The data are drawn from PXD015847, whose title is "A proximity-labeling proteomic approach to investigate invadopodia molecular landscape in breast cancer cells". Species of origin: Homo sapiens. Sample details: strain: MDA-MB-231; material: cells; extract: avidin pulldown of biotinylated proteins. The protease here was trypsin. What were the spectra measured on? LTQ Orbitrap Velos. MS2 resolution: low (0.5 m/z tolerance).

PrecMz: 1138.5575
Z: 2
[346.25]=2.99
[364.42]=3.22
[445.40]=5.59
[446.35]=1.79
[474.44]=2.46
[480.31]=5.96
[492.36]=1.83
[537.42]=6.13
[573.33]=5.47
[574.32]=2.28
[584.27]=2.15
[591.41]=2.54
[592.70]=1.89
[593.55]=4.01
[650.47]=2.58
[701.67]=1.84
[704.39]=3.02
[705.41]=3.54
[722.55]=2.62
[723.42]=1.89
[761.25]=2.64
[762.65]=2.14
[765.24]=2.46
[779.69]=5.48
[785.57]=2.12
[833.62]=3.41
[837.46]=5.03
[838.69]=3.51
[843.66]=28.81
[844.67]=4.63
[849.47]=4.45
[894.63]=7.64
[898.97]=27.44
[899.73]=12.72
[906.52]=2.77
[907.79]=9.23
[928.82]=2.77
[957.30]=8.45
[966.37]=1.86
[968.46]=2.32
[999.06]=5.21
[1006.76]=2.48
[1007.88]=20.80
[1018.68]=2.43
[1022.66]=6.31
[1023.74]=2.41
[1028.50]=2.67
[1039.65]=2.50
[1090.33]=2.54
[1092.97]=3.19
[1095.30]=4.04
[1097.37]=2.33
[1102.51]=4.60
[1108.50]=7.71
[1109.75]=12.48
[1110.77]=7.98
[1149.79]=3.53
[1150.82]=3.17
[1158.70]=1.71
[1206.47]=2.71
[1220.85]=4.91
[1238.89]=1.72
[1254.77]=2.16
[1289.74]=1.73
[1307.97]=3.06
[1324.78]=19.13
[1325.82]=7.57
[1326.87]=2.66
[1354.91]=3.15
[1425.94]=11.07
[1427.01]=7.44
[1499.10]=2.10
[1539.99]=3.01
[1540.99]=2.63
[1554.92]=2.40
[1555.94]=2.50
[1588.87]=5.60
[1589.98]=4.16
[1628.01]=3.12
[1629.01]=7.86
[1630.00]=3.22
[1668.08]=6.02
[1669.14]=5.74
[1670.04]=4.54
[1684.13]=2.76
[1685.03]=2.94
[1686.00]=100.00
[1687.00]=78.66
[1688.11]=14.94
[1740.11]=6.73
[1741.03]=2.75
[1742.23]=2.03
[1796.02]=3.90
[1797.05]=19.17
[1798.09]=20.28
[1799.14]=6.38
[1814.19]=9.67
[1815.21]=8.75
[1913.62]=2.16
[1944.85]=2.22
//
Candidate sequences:
1. YVTVQPYTSQSK[+57.0215]DEIGFEK [very low, 35%]
2. YVTVQPYTSQSKD[+57.0215]EIGFEK [very low, 30%]
3. YVTVQPYTSQSKDE[+57.0215]IGFEK [very low, 5%]
4. another sequence or form [very low, 30%]
Too few site-determining ions to place the modification firmly.
Observed mass: 2275.100 Da
Peak identities for the leading candidate: 480.31 y4, 593.55 y5, 722.55 y6, 837.46 y7, 1109.75 y9, 1324.78 y11, 1425.94 y12, 1588.87 y13, 1686.00 y14, 843.66 y14 2+, 1814.19 y15, 907.79 y15 2+, 957.30 y16 2+, 1007.88 y17 2+, 364.42 b3, 591.41 b5, 1039.65 b9, 1254.77 b11, 1554.92 b13, 1797.05 b15, 1796.02 y15-H2O, 346.25 b3-H2O, 445.40 b4-H2O, 833.62 b7-H2O, 1149.79 b10-H2O, 446.35 b4-H2O M+1, 1110.77 y9 M+1, 1325.82 y11 M+1, 1427.01 y12 M+1, 1555.94 b13 M+1, 1589.98 y13 M+1, 1687.00 y14 M+1, 1798.09 b15 M+1, 1815.21 y15 M+1